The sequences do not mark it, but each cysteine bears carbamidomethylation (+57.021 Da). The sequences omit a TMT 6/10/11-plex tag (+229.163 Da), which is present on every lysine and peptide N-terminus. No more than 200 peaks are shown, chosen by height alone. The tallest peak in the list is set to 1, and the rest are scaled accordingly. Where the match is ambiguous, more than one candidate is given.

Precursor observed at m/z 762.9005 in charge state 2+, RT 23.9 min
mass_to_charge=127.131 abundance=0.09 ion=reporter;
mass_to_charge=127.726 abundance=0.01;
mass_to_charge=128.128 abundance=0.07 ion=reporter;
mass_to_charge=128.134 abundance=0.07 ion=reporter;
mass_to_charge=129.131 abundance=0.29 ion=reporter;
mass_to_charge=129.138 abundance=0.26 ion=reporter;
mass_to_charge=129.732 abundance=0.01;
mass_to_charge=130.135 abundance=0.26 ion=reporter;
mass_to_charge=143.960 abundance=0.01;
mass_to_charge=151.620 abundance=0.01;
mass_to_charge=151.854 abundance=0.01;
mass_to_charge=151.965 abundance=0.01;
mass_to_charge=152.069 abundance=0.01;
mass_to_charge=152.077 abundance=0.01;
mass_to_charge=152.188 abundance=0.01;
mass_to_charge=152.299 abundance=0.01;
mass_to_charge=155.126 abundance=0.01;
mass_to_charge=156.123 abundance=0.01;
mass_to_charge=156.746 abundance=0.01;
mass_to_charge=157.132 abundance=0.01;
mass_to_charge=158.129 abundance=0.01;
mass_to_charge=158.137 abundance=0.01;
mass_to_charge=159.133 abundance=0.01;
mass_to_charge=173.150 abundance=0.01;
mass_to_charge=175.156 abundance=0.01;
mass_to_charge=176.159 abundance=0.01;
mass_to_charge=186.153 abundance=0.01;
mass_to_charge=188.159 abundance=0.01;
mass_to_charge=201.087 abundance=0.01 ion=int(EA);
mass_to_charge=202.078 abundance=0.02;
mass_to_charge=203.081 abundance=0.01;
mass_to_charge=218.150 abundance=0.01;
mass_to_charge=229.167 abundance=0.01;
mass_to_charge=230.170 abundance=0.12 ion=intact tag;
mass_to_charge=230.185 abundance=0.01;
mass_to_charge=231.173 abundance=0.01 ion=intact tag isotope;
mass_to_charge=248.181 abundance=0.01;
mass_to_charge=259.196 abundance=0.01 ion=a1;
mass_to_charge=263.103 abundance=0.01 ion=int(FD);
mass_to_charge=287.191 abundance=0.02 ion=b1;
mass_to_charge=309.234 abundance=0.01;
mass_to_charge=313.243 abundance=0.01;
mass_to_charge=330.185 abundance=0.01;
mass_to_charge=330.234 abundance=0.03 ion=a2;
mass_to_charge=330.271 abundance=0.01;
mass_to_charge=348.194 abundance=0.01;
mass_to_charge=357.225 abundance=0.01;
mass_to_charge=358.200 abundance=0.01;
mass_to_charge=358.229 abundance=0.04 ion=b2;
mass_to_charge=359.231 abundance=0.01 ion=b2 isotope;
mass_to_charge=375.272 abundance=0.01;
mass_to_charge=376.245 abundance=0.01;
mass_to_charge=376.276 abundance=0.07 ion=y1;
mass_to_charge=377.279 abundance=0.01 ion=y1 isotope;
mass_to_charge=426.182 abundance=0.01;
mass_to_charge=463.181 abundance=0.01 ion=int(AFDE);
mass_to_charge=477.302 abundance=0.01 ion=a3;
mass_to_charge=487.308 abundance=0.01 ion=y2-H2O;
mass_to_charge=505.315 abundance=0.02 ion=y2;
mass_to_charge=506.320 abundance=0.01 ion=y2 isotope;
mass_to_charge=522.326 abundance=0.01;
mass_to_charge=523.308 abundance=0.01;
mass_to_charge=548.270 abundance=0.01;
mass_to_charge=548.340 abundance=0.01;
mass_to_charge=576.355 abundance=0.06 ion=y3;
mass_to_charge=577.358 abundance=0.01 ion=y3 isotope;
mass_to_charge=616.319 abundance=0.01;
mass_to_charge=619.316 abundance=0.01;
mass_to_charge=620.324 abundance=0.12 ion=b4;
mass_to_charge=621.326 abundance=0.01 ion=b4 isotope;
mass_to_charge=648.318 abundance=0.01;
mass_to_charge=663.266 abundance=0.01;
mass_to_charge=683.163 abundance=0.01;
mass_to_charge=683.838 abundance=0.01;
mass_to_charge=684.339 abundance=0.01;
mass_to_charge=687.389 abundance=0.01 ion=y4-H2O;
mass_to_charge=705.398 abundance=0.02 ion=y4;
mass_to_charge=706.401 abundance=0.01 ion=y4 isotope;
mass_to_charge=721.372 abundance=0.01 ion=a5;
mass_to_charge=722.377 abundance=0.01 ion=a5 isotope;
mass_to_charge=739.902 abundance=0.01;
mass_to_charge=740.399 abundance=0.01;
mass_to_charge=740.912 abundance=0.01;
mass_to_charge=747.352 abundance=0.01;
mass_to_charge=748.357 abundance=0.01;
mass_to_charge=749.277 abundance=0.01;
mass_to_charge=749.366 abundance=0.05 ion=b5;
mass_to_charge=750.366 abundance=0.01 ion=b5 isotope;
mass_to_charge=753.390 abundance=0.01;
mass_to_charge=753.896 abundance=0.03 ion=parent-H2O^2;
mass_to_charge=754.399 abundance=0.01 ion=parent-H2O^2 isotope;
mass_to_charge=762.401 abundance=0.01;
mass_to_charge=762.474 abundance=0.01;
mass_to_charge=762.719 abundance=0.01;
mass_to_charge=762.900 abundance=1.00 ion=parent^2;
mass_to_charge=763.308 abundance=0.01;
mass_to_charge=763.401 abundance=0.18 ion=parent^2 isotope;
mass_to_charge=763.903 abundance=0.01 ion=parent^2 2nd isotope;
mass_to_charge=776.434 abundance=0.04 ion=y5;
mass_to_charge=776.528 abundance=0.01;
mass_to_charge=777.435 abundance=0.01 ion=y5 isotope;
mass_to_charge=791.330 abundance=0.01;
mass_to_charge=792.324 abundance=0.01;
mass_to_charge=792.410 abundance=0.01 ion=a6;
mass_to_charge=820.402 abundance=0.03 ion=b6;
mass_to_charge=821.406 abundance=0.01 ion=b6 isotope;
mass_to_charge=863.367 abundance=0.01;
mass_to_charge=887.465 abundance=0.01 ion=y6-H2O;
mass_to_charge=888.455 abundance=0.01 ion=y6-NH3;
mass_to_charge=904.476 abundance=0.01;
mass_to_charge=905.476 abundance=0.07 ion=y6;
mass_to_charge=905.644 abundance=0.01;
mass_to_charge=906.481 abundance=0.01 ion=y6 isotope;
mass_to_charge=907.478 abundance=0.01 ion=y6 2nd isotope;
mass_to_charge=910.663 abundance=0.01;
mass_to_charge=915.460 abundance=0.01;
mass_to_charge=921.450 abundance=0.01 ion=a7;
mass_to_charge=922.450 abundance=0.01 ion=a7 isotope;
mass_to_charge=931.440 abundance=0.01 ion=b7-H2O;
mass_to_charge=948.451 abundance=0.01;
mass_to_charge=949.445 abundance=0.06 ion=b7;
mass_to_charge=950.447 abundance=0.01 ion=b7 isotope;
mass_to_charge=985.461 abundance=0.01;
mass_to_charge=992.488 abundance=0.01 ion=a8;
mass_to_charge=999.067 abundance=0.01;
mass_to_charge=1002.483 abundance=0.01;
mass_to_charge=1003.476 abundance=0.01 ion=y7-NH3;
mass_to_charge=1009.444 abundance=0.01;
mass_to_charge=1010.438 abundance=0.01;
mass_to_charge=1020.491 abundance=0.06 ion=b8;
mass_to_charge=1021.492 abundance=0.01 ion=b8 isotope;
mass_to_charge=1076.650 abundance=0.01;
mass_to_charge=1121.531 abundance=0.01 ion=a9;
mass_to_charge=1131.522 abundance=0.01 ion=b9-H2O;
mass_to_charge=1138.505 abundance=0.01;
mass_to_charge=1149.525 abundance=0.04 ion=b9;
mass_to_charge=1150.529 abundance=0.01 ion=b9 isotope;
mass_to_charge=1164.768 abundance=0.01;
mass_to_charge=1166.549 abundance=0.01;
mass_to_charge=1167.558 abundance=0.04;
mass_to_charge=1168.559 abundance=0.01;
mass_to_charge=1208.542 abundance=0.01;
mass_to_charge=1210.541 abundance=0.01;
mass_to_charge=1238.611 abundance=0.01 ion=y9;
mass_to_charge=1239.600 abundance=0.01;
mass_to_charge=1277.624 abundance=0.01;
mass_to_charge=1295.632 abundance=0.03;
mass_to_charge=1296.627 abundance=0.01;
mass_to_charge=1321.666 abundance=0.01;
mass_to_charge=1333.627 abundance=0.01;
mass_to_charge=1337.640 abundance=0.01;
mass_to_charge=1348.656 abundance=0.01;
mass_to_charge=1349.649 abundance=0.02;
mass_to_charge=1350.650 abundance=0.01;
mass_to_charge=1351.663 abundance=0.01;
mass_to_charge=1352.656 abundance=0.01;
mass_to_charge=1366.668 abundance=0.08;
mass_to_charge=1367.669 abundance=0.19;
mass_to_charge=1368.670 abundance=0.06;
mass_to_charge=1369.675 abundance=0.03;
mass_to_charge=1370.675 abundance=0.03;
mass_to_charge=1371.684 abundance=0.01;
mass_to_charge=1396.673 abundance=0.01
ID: GAFDEAEAEK (99%)
Calculated monoisotopic mass: 1523.7873 Da
Share of listed intensity explained: 81%
Bonds covered: 8 of 9
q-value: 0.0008
Stretches of unproven order: F3-D4

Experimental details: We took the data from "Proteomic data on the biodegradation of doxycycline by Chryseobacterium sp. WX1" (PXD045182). The analysed material came from Chryseobacterium sp. P567. Sample conditions: strain: WX1; material: cells; time: 24 h; medium: doxycycline degradation medium. Proteins were digested with trypsin. The peptide ions were fragmented by HCD; the mass spectrometer was Orbitrap Exploris 480.